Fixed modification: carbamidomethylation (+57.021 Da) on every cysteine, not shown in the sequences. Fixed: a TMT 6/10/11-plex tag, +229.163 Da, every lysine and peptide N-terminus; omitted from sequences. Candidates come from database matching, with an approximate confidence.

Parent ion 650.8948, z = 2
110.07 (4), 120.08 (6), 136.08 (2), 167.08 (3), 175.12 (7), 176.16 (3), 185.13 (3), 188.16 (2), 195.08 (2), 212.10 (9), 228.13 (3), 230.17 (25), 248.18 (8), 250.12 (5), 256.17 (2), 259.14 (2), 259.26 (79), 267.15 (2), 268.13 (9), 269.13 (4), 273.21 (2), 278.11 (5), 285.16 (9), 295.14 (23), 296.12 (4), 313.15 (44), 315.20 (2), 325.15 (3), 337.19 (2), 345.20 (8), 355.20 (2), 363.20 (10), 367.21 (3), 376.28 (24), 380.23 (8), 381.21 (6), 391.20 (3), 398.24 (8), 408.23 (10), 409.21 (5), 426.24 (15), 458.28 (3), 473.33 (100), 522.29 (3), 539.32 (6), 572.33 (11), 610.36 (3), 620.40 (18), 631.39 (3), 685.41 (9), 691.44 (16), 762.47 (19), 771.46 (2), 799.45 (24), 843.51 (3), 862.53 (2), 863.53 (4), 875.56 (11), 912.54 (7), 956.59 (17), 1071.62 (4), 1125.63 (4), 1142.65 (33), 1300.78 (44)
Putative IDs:
1. DLNLNIITR (highly likely)
Mods: only the fixed ones | Share of listed intensity explained: 22% | Backbone bonds with an ion: 7 of 8 | Observed mass: 1299.775 Da | Order not fixed by the main ion series: I7-T8
Matched peaks:
  175.12 y1
  843.51 y7
  956.59 y8
  345.20 b1
  458.28 b2
  572.33 b3
  685.41 b4
  799.45 b5
  912.54 b6
  259.14 y2-NH3
  771.46 a5
  1300.78 precursor
  230.17 whole tag

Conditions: The material is from Bacillus subtilis PY79. The protein sample was treated with trypsin for digestion. Measurements were performed with Orbitrap Fusion as the instrument.